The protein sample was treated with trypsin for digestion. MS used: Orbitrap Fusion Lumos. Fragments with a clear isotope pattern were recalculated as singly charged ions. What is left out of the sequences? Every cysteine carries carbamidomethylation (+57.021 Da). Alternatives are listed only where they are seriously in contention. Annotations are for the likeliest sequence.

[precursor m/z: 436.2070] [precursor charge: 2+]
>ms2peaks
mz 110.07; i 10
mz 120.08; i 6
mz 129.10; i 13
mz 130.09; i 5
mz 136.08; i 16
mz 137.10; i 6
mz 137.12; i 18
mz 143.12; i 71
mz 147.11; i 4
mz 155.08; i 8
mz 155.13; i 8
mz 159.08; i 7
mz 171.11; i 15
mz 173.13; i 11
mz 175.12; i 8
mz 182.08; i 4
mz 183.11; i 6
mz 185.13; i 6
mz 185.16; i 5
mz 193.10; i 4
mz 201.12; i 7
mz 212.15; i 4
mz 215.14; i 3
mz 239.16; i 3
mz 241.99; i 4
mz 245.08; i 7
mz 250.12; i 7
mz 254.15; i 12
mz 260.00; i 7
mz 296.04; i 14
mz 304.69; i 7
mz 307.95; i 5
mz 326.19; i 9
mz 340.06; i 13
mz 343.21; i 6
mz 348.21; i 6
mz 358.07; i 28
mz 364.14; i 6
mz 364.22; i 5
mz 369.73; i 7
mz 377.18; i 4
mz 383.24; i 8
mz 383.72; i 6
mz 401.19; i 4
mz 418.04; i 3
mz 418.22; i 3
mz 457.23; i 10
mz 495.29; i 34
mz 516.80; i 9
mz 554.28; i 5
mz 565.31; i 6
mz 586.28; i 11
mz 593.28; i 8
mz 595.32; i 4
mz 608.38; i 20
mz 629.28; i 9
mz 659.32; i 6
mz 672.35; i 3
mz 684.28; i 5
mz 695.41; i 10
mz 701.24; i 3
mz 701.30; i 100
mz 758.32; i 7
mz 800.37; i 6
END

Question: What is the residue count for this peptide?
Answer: It has 8 residues.

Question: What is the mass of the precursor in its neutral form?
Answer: 870.399 Da, calculated as (m/z − 1.00728) × 2.

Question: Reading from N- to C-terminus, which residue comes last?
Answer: The residue is lysine (K).

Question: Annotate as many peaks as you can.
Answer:
155.13  y1
212.15  y2
326.19  y3
457.23  y4
586.28  y5
701.30  y6
800.37  y7
171.11  b2
137.12  y1-H2O
684.28  y6-NH3
143.12  a2

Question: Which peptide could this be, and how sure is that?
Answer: AVDEMNGK[Label:13C(6)15N(2)] - 0.99

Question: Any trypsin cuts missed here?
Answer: None.

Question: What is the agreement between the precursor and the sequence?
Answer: Calculated m/z 436.2071 implies an error of -0.3 ppm.

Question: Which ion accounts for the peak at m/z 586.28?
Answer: Ion: y5. m/z: 586.28. Corresponds to the last 5 residues (EMNGK), charge 1+.

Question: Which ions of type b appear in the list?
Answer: b2.